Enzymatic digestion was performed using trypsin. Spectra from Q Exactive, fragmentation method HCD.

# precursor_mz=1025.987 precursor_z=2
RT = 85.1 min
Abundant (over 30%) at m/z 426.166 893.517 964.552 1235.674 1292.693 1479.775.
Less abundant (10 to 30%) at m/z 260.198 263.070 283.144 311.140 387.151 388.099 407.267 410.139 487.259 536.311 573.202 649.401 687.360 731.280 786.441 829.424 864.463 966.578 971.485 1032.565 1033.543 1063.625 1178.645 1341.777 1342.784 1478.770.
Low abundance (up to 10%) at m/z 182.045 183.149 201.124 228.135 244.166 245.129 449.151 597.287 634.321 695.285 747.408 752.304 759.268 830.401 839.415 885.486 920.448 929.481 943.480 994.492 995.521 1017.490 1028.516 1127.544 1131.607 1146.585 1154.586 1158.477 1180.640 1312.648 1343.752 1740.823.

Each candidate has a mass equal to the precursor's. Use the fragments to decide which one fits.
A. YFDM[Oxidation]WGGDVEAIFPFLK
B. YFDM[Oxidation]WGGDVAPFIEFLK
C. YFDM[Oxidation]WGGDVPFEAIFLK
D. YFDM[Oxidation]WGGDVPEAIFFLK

YFDM[Oxidation]WGGDVAPFIEFLK, candidate B.

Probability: 0.99
Labelled peaks:
1292.693,y12
893.517,y7
964.552,y8
426.166,b3
1235.674,y11
1479.775,y13 13C
1478.770,y13
1063.625,y9
536.311,y4
573.202,b4
283.144,a2
407.267,y3
263.070,int. DM[Oxidation]
487.259,int. PFIE
1178.645,y10
410.139,int. FDM[Oxidation]
311.140,b2
260.198,y2
649.401,y5
695.285,b5-CH4SO
634.321,int. PFIEF
752.304,b6-CH4SO
1017.490,prec-NH3++
245.129,int. PF
747.408,int. PFIEFL
1740.823,y15
449.151,int. DM[Oxidation]W
1158.477,b10